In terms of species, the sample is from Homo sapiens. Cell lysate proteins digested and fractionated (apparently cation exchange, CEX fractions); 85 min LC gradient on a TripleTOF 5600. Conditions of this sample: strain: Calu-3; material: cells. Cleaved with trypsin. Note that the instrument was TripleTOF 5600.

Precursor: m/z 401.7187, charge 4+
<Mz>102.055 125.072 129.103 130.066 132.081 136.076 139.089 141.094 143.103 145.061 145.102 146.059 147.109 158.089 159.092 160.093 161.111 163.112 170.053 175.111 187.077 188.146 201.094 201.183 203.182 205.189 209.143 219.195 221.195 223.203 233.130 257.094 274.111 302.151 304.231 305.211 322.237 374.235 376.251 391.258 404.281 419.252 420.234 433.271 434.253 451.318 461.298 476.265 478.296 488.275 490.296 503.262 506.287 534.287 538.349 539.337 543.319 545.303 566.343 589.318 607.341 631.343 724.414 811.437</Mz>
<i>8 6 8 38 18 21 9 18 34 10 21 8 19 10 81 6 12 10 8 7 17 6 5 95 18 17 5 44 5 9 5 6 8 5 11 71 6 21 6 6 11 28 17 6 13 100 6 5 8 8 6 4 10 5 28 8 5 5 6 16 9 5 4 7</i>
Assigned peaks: y1 +K(+304.21) = 451.318, y2 +S = 538.349, y4 +GE = 724.414, y5 +S = 811.437, b1 +(+304.21)-N = 419.252, b2 +S = 506.287, b2-H2O = 488.275, b3-H2O = 589.318, a1 = 391.258, a2 = 478.296, imm. E = 102.055, imm. W = 159.092, cleaved tag = 305.211, imm. W iso1 = 160.093
Proposed peptide: (+304.21)-NSTWSGESK(+304.21)
Assignment confidence: 0.99
Alternative assignments: -
Monoisotopic mass: 1602.8463 Da
Explained intensity: 37%
Protein match: Nucleolin (NCL, P19338)
Position in protein: 478-486
Stretches of unproven order: T3-W4, G6-E7